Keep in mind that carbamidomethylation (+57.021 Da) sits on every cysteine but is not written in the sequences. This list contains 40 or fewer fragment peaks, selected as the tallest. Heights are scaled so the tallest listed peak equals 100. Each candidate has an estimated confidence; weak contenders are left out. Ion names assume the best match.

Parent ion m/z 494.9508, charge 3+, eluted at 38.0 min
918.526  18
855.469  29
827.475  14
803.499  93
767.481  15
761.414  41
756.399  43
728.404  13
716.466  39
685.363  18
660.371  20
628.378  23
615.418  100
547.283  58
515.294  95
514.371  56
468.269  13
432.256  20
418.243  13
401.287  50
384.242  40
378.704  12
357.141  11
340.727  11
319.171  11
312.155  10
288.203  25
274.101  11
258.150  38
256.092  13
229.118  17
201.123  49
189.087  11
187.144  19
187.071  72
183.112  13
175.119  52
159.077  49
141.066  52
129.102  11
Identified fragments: 175.119 (y1), 418.243 (y4), 515.294 (y5), 258.150 (y5++), 628.378 (y6), 685.363 (b6), 756.399 (b7), 378.704 (b7++), 855.469 (b8), 728.404 (a7), 827.475 (a8)
Suggested sequence: DRVTVNAVLPGSVR (0.90)
Mods: none
Formula: C63H111N21O20
Calculated monoisotopic mass: 1481.8314 Da
Mass error: -0.6 ppm
Protein: 3-ketoacyl-CoA reductase (fabG, Q0REB9)
Species: Frankia alni
Order taken from the database: D1-N6, G11-V13
Likely co-fragmented peptide: ADSTTLLIR, charge 2, m/z 495.29; its peaks: 187.071 (b2), 274.101 (b3), 288.203 (y2), 401.287 (y3), 514.371 (y4), 615.418 (y5), 716.466 (y6), 803.499 (y7), 918.526 (y8)

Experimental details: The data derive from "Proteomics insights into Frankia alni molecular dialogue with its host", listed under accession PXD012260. Sampled organism(s): Frankia alni ACN14a. Sample conditions: strain: ACN14a. The sample was digested using trypsin. The mass spectrometer used for acquisition was Q Exactive.